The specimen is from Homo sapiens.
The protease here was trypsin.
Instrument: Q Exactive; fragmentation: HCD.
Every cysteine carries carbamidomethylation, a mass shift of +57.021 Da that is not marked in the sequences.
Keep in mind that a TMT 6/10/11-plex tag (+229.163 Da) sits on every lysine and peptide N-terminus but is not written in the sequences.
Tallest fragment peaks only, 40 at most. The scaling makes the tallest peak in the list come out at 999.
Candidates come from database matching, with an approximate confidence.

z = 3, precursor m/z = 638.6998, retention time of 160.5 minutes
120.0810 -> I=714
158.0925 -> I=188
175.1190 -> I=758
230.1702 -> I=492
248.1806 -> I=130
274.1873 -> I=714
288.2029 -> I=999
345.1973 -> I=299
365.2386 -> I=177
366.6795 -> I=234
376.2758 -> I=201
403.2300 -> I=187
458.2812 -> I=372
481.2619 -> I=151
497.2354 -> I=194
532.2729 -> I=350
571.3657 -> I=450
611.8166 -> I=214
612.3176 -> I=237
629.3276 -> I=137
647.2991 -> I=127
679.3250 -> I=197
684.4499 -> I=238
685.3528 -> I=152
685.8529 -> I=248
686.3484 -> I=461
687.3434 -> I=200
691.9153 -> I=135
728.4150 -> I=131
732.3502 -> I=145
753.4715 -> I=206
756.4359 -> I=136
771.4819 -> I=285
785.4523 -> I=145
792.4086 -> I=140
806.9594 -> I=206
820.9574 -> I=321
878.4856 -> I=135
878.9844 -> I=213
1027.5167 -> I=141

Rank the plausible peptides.
DLILSVLQRDEEVR
Conf.: 99%

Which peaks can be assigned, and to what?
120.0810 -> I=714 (?)
158.0925 -> I=188 (y1-NH3)
175.1190 -> I=758 (y1)
230.1702 -> I=492 (cleaved tag)
248.1806 -> I=130 (?)
274.1873 -> I=714 (y2)
288.2029 -> I=999 (?)
345.1973 -> I=299 (b1)
365.2386 -> I=177 (?)
366.6795 -> I=234 (?)
376.2758 -> I=201 (?)
403.2300 -> I=187 (y3)
458.2812 -> I=372 (b2)
481.2619 -> I=151 (?)
497.2354 -> I=194 (?)
532.2729 -> I=350 (y4)
571.3657 -> I=450 (b3)
611.8166 -> I=214 (?)
612.3176 -> I=237 (?)
629.3276 -> I=137 (?)
647.2991 -> I=127 (y5)
679.3250 -> I=197 (?)
684.4499 -> I=238 (b4)
685.3528 -> I=152 (?)
685.8529 -> I=248 (?)
686.3484 -> I=461 (?)
687.3434 -> I=200 (?)
691.9153 -> I=135 (b10++)
728.4150 -> I=131 (?)
732.3502 -> I=145 (?)
753.4715 -> I=206 (b5-H2O)
756.4359 -> I=136 (b11++)
771.4819 -> I=285 (b5)
785.4523 -> I=145 (y13++)
792.4086 -> I=140 (?)
806.9594 -> I=206 (?)
820.9574 -> I=321 (b12++)
878.4856 -> I=135 (?)
878.9844 -> I=213 (?)
1027.5167 -> I=141 (y8-NH3)

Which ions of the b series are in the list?
b1, b2, b3, b4, b5, b10, b11 and b12.